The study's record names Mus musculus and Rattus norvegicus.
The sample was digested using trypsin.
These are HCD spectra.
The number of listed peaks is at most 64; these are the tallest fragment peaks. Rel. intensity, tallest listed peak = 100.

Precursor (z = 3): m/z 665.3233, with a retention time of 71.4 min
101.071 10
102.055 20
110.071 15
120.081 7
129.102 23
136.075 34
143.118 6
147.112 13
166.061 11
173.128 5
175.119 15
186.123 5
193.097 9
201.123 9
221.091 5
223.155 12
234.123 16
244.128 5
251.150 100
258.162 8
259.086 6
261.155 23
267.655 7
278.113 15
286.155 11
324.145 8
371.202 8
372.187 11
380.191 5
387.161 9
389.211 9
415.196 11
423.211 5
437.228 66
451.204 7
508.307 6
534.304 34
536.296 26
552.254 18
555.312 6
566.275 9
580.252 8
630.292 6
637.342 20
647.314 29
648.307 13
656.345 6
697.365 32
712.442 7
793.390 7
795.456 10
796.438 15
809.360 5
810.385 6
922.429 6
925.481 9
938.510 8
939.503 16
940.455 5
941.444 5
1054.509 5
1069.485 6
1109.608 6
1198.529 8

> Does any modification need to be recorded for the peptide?
Modifications to report: none.

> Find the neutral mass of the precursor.
1992.948 Da [(m/z − 1.00728) × 3].

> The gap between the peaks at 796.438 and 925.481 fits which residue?
The observed gap, 129.043, agrees with the residue mass of glutamate (E), 129.043.

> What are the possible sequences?
LHSVEASSEEEVYPYVR - 0.99

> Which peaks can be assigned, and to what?
251.150: b2; 534.304: y4; 136.075: imm(Y); 697.365: y5; 102.055: imm(E); 637.342: b6; 796.438: y6; 110.071: imm(H); 175.119: y1; 223.155: a2; 925.481: y7; 1198.529: b11; 793.390: b8-H2O; 267.655: y4++; 922.429: b9-H2O; 1069.485: b10; 941.444: b9 isotope; 1054.509: y8; 940.455: b9

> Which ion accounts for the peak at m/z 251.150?
That peak, m/z 251.150, is b2: the first 2 residues (LH), charge 1+.

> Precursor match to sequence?
The calculated m/z equals 665.3216; accordingly, the error equals +2.6 ppm.

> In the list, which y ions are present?
y1, y4, y5, y6, y7 and y8.

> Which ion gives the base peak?
m/z 251.150 is assigned as b2, that is, the first 2 residues (LH), charge 1+.